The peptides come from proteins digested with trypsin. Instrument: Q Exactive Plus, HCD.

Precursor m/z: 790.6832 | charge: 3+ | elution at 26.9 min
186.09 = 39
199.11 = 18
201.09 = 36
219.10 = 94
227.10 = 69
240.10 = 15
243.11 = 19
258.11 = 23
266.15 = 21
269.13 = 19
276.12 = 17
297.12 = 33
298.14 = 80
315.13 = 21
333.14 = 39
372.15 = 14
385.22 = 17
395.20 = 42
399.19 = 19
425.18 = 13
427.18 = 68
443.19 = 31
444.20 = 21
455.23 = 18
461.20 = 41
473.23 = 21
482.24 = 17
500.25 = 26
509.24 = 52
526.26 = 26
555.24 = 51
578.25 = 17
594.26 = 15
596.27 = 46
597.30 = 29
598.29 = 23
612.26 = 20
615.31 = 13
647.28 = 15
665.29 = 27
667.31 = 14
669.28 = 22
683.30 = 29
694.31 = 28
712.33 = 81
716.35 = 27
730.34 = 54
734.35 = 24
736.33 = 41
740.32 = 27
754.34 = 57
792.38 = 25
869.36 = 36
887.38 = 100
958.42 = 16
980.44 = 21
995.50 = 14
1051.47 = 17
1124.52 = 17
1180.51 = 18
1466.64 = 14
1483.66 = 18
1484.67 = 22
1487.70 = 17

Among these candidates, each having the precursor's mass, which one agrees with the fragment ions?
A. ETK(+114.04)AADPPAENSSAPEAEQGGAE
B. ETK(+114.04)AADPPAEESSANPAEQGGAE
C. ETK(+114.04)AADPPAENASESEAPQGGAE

A, peptide ETK(+114.04)AADPPAENSSAPEAEQGGAE. Per candidate, the matched b and y ions number 12 for A, 9 for B and 9 for C.

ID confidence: very high
Peak annotations: 186.09 internal GGA | 201.09 y2-H2O | 219.10 y2 | 243.11 internal QGG | 258.11 y3-H2O | 266.15 internal PPA | 276.12 y3 | 298.14 internal PAE | 315.13 y4-H2O | 333.14 y4 | 372.15 internal EQGG | 385.22 internal K(+114.04)AA | 427.18 internal PEAE | 443.19 y5-H2O | 455.23 b3-H2O | 461.20 y5 | 473.23 b3 | 500.25 internal K(+114.04)AAD | 509.24 internal PPAEN | 526.26 b4-H2O | 555.24 internal PEAEQ | 596.27 internal PPAENS | 597.30 b5-H2O | 598.29 b5-NH3 | 612.26 internal PEAEQG | 615.31 b5 | 712.33 b6-H2O | 730.34 b6 | 869.36 y9-H2O | 887.38 y9 | 958.42 y10 | 995.50 b9 | 1124.52 b10 | 1466.64 b14-NH3 | 1483.66 b14 | 1484.67 b14 isotope